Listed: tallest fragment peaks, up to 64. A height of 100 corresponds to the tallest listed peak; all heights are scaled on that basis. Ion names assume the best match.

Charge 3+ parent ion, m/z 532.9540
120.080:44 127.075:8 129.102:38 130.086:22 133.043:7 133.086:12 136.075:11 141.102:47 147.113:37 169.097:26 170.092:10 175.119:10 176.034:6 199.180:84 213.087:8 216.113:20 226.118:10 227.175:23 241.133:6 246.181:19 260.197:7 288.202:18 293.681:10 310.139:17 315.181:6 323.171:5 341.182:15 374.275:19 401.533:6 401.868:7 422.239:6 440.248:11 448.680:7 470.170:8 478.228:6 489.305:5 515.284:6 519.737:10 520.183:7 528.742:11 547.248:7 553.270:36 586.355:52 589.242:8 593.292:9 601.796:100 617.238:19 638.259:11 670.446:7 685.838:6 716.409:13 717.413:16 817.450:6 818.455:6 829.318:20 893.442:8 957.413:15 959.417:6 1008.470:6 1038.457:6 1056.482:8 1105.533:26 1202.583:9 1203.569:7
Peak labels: Imm-F 120.08; y(1)-H2O 129.10; y(1)-NH3 130.09; Imm-C(cam) 133.04; PA-CO internal 141.10; y(1) 147.11; PA internal 169.10; a(2) 199.18; PD internal 213.09; b(2) 227.18; y(2) 246.18; y(5)++ 293.68; PPD internal 310.14; PDK internal 341.18; y(3) 374.28; PDKV internal 440.25; PPDC[+57.0215] internal 470.17; PAPPD internal 478.23; y(4) 489.31; PDC[+57.0215]F internal 520.18; y(9)++ 553.27; y(5) 586.36; y(10)++ 601.80; PPDC[+57.0215]F internal 617.24; PAPPDC[+57.0215] internal 638.26; y(12)++ 685.84; y(9) 1105.53; y(10) 1202.58
Hits:
#1 ILPAPPDC[+57.0215]FPDKVK (almost certain, 99%)
Elemental formula: C74H117N17O20S
Precursor error: +1.3 ppm
Explained intensity: 68%
Backbone bonds with an ion: 8 of 13
From protein: Filamin-C (FLNC, Q14315)
Location: 658-671
Observed mass: 1595.840 Da
Residues whose order the peaks leave open: P3-A4, P6-F9

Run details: Sample source (organism): Homo sapiens. Sample details: clinical group: histologically normal; time: adult; material: prostate; extract: basic reversed-phase peptide fractionation; method: basic reversed-phase fractionation, LTQ Orbitrap Elite; fraction: 16. MS2 fragmentation method: HCD.